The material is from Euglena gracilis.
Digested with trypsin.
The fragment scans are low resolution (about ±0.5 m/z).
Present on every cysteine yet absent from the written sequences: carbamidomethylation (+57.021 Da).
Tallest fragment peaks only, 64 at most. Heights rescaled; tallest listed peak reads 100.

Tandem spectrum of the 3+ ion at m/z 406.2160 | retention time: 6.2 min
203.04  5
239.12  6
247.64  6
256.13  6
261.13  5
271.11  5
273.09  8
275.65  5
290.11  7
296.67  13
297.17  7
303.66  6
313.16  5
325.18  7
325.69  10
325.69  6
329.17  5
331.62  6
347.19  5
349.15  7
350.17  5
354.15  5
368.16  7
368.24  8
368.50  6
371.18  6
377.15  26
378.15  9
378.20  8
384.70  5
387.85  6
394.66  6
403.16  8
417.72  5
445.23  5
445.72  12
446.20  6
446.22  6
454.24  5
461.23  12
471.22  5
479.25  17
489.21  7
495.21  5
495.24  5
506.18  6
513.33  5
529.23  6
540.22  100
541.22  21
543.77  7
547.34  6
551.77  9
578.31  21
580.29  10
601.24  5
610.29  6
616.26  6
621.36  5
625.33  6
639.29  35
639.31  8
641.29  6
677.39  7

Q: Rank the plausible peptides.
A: HVK[+114.0429]VVYSDR
Confidence: firm
Lower-ranked matches: nothing close

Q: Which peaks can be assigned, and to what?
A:
y4	540.22
y5	639.29
y3	377.15
b4	578.31
y4 isotope	541.22
b3	479.25
b3-H2O	461.23
y3 isotope	378.15
y2-NH3	273.09
y2	290.11
b5	677.39

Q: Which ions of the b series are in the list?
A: b3, b4 and b5.

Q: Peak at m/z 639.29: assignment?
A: Identity of m/z 639.29: y5 - the last 5 residues (VYSDR), charge 1+.

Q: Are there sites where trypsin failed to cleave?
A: It has none.